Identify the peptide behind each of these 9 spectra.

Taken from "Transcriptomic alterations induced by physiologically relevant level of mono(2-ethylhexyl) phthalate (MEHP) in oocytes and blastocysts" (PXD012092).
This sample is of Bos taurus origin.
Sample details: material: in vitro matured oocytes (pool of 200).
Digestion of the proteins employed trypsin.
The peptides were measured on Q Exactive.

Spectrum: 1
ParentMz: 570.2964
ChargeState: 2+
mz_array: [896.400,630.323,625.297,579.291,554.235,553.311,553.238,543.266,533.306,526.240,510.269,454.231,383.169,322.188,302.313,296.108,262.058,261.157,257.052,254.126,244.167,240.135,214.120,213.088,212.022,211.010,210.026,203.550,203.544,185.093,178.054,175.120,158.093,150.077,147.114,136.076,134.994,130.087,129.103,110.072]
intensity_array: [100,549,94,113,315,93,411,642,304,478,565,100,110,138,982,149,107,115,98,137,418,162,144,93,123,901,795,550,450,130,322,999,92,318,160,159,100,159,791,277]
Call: GSITRDSTFR
Confidence: fairly high
Elemental formula: C47H78N16O17
Calculated mass: 1138.5731 Da
Intensity explained: 20%
Bond coverage: 4 of 9
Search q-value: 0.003
From protein: Zona pellucida sperm-binding protein 4 (ZP4, Q9BH11)
Organism: Bos taurus
Interpreted peaks: 158.093 y1-17, 175.120 y1, 240.135 b3-18, 322.188 y2, 510.269 y4, 625.297 y5, 630.323 b6

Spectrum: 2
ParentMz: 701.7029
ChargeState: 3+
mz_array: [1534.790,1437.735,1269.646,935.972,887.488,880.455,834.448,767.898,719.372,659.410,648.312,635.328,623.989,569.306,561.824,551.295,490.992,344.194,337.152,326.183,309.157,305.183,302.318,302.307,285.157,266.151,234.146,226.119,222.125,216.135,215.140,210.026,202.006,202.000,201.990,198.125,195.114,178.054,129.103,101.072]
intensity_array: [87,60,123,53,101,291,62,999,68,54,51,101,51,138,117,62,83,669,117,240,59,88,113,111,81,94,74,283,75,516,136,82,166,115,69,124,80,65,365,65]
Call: SKQPQPPAPGNNPEKEVASK
Confidence: fairly high
Elemental formula: C90H147N27O31
Calculated mass: 2102.0756 Da
Intensity explained: 77%
Bond coverage: 8 of 19
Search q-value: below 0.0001
From protein: Aurora kinase A (AURKA, Q2TA06)
Organism: Bos taurus
Interpreted peaks: 101.072 Q immonium, 129.103 y1-18, 195.114 int(PP), 198.125 b2-18, 216.135 b2, 226.119 int(QP), 234.146 y2, 266.151 int(PPA), 285.157 b5(2+), 305.183 y3, 326.183 b3-18, 344.194 b3, 551.295 b5-18, 569.306 b5, 635.328 y12(2+), 719.372 y14(2+), 767.898 y15(2+), 834.448 b8, 880.455 y17(2+), 887.488 y8, 935.972 y18-17(2+), 1269.646 y12, 1437.735 y14, 1534.790 y15

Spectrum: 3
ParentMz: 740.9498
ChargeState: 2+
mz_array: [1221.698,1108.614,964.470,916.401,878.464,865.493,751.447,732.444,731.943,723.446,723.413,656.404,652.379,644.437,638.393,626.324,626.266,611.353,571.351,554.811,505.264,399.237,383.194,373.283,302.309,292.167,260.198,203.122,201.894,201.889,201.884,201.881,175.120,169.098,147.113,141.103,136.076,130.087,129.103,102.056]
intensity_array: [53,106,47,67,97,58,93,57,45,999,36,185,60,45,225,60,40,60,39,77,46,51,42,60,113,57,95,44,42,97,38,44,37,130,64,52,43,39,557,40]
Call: RLEGPVVNKDILK
Confidence: high
Elemental formula: C66H117N19O19
Calculated mass: 1479.8773 Da
Intensity explained: 38%
Bond coverage: 7 of 12
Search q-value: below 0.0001
From protein: NLR family pyrin domain containing 8 (NLRP8, E1BL33)
Organism: Bos taurus
Interpreted peaks: 102.056 E immonium, 129.103 y1-18, 130.087 y1-17, 147.113 y1, 260.198 y2, 373.283 y3, 383.194 int(EGPV), 399.237 b3, 554.811 b10(2+), 611.353 b11(2+), 652.379 b6, 731.943 precursor-18(2+), 732.444 precursor-18(2+)+i, 751.447 b7, 865.493 b8, 1108.614 b10, 1221.698 b11

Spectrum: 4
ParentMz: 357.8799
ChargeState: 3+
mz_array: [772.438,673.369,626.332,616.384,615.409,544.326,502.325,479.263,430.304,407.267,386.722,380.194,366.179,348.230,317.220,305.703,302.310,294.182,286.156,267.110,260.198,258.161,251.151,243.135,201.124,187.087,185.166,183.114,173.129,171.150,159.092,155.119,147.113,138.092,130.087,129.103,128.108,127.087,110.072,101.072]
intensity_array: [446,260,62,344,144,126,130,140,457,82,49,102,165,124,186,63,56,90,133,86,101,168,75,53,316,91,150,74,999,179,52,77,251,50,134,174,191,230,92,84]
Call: VTVVEHLFK
Confidence: high
Elemental formula: C51H82N12O13
Calculated mass: 1070.6124 Da
Intensity explained: 54%
Bond coverage: 7 of 8
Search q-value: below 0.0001
Interpreted peaks: 110.072 H immonium, 129.103 y1-18, 130.087 y1-17, 147.113 y1, 173.129 a2, 183.114 b2-18, 201.124 b2, 251.151 int(HL), 267.110 int(EH), 294.182 y2, 366.179 int(VEH), 380.194 int(EHL), 386.722 y6(2+), 407.267 y3, 479.263 int(VEHL), 544.326 y4, 673.369 y5, 772.438 y6

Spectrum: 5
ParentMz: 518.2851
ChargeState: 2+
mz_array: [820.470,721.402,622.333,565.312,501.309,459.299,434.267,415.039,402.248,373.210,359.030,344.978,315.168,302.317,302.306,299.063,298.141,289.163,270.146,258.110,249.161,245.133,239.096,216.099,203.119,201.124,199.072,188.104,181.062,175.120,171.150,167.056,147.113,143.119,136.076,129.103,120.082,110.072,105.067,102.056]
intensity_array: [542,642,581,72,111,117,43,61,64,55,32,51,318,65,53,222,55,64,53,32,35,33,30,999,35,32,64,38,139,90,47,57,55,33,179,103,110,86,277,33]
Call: SQVVGYLGGR
Confidence: high
Elemental formula: C45H74N14O14
Calculated mass: 1034.5509 Da
Intensity explained: 65%
Bond coverage: 7 of 9
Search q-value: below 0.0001
From protein: MPN domain-containing protein (MPND, F1MYW5)
Organism: Bos taurus
Interpreted peaks: 136.076 Y immonium, 175.120 y1, 188.104 a2, 199.072 b2-17, 216.099 b2, 289.163 y3, 298.141 b3-17, 315.168 b3, 402.248 y4, 565.312 y5, 622.333 y6, 721.402 y7, 820.470 y8

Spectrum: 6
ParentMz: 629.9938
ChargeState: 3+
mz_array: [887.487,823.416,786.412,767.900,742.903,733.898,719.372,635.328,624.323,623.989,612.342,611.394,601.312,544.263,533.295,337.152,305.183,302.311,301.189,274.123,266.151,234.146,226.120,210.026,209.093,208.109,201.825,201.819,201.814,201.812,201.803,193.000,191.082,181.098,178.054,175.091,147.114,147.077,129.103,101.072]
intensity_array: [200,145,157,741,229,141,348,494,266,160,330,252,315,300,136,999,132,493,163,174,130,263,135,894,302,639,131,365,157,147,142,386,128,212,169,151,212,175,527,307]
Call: QPQPPAPGNNPEKEVASK
Confidence: high
Elemental formula: C81H130N24O28
Calculated mass: 1886.9486 Da
Intensity explained: 55%
Bond coverage: 9 of 17
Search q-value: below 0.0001
From protein: Aurora kinase A (AURKA, Q2TA06)
Organism: Bos taurus
Interpreted peaks: 101.072 a1, 129.103 y1-18, 147.114 y1, 208.109 b2-18, 209.093 b2-17, 226.120 b2, 234.146 y2, 266.151 int(PPA), 305.183 y3, 337.152 b3-17, 533.295 y5, 601.312 b6-18, 623.989 precursor-18(3+), 624.323 precursor-17(3+), 635.328 y12(2+), 719.372 y14(2+), 767.900 y15(2+), 823.416 y16-17(2+), 887.487 y8

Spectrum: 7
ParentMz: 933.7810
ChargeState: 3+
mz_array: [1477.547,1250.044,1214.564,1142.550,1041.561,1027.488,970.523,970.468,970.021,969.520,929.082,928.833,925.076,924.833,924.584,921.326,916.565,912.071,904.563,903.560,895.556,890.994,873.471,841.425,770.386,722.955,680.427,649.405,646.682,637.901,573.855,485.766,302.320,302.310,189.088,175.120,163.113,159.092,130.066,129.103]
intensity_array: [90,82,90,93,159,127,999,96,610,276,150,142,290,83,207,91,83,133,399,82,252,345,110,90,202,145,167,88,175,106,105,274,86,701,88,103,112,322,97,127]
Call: HYELAGVAEGWEEGTEAPPSTLQEAK
Confidence: fairly high
Elemental formula: C123H183N31O44
Calculated mass: 2798.3035 Da
Intensity explained: 31%
Bond coverage: 7 of 25
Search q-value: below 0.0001
From protein: Huntingtin-interacting protein 1 (HIP1, F1MWF0)
Organism: Bos taurus
Interpreted peaks: 129.103 y1-18, 159.092 W immonium, 485.766 y9(2+), 770.386 b7, 841.425 b8, 873.471 y8, 970.468 b9, 970.523 y9, 1027.488 b10, 1041.561 y10

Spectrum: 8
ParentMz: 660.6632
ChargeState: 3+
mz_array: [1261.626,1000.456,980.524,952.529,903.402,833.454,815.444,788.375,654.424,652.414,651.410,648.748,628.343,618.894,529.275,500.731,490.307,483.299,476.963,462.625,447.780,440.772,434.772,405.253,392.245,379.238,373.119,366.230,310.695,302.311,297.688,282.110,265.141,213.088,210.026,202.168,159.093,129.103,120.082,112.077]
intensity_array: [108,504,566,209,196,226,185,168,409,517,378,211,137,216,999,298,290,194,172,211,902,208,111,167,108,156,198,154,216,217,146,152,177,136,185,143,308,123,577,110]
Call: ISRVEFTFPDC(cam)VPEGAR
Confidence: fairly high
Elemental formula: C87H134N24O27S
Calculated mass: 1978.9571 Da
Intensity explained: 42%
Bond coverage: 6 of 16
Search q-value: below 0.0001
From protein: Aurora kinase A (AURKA, Q2TA06)
Organism: Bos taurus
Interpreted peaks: 120.082 F immonium, 265.141 y5(2+), 373.119 int(PDC(cam)), 500.731 y9(2+), 529.275 y5, 628.343 y6, 788.375 y7, 815.444 b7-18, 833.454 b7, 903.402 y8, 952.529 a8, 980.524 b8, 1000.456 y9

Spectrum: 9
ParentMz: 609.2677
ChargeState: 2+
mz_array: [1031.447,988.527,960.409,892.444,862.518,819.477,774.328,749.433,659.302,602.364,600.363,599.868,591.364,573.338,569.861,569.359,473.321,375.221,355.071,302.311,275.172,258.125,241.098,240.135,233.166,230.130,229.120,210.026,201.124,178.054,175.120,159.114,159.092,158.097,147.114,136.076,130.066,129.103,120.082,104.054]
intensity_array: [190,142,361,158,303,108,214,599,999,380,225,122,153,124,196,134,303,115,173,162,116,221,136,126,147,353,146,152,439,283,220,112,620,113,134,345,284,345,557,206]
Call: WAWDPEEER
Confidence: high
Elemental formula: C55H72N14O18
Calculated mass: 1216.5149 Da
Intensity explained: 31%
Bond coverage: 5 of 8
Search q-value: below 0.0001
Interpreted peaks: 159.092 W immonium, 175.120 y1, 230.130 a2, 258.125 b2, 659.302 y5, 774.328 y6, 960.409 y7, 1031.447 y8